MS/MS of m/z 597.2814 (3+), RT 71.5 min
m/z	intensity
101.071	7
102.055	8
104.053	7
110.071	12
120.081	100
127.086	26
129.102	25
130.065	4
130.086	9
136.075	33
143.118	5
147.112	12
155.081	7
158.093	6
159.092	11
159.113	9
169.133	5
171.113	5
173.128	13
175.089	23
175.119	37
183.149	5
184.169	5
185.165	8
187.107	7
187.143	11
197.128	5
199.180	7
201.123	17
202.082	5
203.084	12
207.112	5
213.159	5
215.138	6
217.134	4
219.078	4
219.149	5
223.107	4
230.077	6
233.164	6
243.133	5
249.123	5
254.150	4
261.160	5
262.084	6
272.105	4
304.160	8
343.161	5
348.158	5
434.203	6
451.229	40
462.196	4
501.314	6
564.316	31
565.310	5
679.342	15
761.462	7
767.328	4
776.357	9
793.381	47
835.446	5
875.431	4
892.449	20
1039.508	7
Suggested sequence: AMSIM(ox)NSFVNDIFER [good, 95%]
Modified residues: oxidation on M5; Molecular formula: C77H120N20O25S2; Calculated monoisotopic mass: 1788.8175 Da; Observed mass: 1788.822 Da; Order not fixed by the main ion series: A1-M2, S3-S7
What each peak is:
- y1, 175.119
- y2, 304.160
- y3, 451.229
- y4, 564.316
- y5, 679.342
- y6, 793.381
- y7, 892.449
- y8, 1039.508
- b2, 203.084
- y1-NH3, 158.093
- y3-NH3, 434.203
- y6-NH3, 776.357
- y7-NH3, 875.431
- b3-H2O, 272.105
- a2, 175.089
- internal SI-CO, 173.128
- internal SI, 201.123
- internal NS, 202.082
- internal MS, 219.078
- internal ND, 230.077
- internal IF-CO, 233.164
- internal IF, 261.160
- internal M(ox)N, 262.084
- internal NDI, 343.161
- internal SIM(ox), 348.158
- imm(E), 102.055
- imm(M), 104.053
- imm(F), 120.081

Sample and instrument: Sample details: organism: Halichondria panicea; material: dissociated sponge cells. Digestion enzyme: trypsin. Acquisition: HCD on Q Exactive Plus.